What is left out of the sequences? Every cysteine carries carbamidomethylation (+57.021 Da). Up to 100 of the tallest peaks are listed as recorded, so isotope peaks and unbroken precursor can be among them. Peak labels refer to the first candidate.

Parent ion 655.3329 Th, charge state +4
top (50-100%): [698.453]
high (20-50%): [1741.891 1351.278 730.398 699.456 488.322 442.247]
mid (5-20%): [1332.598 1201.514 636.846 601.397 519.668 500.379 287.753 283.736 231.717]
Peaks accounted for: 698.453 y6, 699.456 y6 M+1, 488.322 y4, 601.397 y5
Plausible peptides:
  AAFSHDLSEFGLDGSSGELPLVTIR [0.60]
Neutral mass: 2617.302 Da

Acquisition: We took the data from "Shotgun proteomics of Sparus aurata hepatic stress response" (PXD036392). Sample source (organism): Sparus aurata. Recorded for this sample: material: liver; trial: net handling; time: 45 days. Enzyme: trypsin. What were the spectra measured on? Q Exactive.